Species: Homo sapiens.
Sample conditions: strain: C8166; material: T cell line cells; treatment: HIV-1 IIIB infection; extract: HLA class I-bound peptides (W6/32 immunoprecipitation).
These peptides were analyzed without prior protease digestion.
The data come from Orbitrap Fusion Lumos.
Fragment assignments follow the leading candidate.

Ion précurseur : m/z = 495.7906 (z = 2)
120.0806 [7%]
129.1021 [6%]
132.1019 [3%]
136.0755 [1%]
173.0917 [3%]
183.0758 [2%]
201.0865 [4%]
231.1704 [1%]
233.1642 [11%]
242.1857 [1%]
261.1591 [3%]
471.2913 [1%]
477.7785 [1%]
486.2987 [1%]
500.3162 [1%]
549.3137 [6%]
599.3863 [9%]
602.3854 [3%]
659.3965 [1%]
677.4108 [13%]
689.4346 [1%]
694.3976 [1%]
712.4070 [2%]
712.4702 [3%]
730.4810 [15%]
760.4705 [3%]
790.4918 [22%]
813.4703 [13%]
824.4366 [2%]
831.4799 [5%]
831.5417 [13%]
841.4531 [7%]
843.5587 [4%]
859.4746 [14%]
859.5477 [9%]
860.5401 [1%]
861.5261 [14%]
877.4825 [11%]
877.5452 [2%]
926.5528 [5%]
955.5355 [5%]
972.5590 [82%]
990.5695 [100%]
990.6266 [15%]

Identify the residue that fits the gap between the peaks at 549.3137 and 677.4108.
Between the peaks lies a gap of 128.0971, matching lysine (K), for which the residue mass is 128.0950.

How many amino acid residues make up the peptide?
8 amino acid residues.

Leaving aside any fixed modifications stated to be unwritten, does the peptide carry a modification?
None to report.

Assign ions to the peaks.
imm F (120.0806), y1 (132.1019), a2 (173.0917), b2-H2O (183.0758), b2 (201.0865), y2-H2O (261.1591), y4 (549.3137), y5 (677.4108), b6-H2O (694.3976), b6 (712.4070), y6 (790.4918), a7 (831.4799), b7 (859.4746), y7 (861.5261), precursor (990.5695)

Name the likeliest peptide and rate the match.
EALKRNFL [secure]

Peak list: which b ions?
b2, b6 and b7.

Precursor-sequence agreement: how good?
+0.8 ppm, based on a calculated m/z of 495.7902.